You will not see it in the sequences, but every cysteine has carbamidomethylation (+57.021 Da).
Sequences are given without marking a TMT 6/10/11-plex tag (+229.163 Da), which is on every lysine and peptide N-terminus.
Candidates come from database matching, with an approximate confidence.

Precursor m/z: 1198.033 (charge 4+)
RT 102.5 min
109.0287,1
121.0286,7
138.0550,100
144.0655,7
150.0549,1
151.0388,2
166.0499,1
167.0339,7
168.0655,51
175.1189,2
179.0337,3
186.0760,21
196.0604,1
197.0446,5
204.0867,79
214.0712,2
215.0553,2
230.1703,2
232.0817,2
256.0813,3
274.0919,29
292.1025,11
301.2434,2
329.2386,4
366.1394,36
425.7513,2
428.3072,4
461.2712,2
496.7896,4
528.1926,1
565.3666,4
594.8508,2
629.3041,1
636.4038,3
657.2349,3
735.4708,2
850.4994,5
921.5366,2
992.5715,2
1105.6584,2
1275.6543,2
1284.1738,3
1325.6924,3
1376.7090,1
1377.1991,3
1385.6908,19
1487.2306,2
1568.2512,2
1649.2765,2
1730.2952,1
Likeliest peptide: VVHAVDAALTAFNAQSNGSYFR, glycosylated (about 2222 Da of glycan, composition uncertain) - 0.90
Peak identities:
mz,ion
175.1189,y1
629.3041,y5
329.2386,b1
428.3072,b2
565.3666,b3
636.4038,b4
735.4708,b5
850.4994,b6
425.7513,b6^2
921.5366,b7
461.2712,b7^2
992.5715,b8
496.7896,b8^2
1105.6584,b9
594.8508,b10-18^2
301.2434,a1
138.0550,ox HexNAc fragment
144.0655,ox HexNAc fragment
168.0655,ox HexNAc-2H2O
186.0760,ox HexNAc-H2O
204.0867,ox HexNAc
274.0919,ox NeuAc-H2O
292.1025,ox NeuAc
366.1394,ox HexHexNAc
528.1926,ox Hex2HexNAc
657.2349,ox HexHexNAcNeuAc
1284.1738,Y0^2
1385.6908,Y1^2
1487.2306,Y2^2
230.1703,whole tag

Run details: Sample: Canis lupus familiaris. The sample: material: cerebrospinal fluid; multiplexed groups: intervertebral disc herniation and healthy control, with pooled internal standard. The peptides come from proteins digested with trypsin. Source instrument: Q Exactive Plus.